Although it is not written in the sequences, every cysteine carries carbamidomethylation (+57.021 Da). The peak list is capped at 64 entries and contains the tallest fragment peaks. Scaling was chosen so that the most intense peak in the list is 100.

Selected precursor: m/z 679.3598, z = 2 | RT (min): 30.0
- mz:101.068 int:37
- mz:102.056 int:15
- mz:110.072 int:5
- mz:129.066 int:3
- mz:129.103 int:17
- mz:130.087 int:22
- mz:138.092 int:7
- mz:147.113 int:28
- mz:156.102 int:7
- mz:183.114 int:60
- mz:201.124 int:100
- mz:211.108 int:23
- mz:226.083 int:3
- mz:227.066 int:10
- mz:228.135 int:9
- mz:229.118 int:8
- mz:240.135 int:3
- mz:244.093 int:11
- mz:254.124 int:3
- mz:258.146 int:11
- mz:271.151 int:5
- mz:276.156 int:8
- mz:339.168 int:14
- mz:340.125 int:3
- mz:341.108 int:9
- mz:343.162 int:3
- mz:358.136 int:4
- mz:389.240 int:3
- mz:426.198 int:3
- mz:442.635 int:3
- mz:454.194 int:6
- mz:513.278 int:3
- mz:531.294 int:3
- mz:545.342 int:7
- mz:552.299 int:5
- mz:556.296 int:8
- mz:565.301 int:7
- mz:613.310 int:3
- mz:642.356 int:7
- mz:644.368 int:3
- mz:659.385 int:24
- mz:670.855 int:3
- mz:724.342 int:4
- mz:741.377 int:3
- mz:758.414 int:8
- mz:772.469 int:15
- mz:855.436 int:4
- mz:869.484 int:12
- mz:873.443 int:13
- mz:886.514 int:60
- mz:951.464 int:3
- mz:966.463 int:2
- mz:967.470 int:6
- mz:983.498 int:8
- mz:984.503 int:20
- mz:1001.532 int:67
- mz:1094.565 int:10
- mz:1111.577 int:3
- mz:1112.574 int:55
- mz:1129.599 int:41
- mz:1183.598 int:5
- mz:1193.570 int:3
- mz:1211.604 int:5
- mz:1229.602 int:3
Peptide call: EVQDNLNRLEK (high, 99%)
Formula: C56H96N18O21
Error: +3.9 ppm
Intensity explained: 73%
Cleavages seen: 9 of 10
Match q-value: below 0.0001
Source protein: Pyruvate, phosphate dikinase (ppdK, A0A0B7GVS2)
Residues: 70-80
Marked peaks: a(1) 102.06, y(1)-H2O 129.10, y(1)-NH3 130.09, y(1) 147.11, a(2) 201.12, b(2)-H2O 211.11, int(VQ) 228.14, b(2) 229.12, int(QD) 244.09, y(2)-H2O 258.15, int(NR) 271.15, y(2) 276.16, b(3)-H2O 339.17, int(VQD) 343.16, int(QDN) 358.14, y(3) 389.24, b(4)-H2O 454.19, int(NRLE) 513.28, y(4) 545.34, y(9)-H2O^2 556.30, y(9)^2 565.30, y(5)-NH3 642.36, y(5) 659.39, y(6) 772.47, y(7)-NH3 869.48, y(7) 886.51, b(8)-H2O 951.46, y(8)-NH3 984.50, y(8) 1001.53, y(9)-H2O 1111.58, y(9)-NH3 1112.57, y(9) 1129.60, b(10) 1211.60

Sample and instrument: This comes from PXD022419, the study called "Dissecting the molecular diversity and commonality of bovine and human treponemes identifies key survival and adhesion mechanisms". Conditions of this sample: material: cell pellet. Peptides were produced with trypsin as the protease. Mass spectrometer: Q Exactive.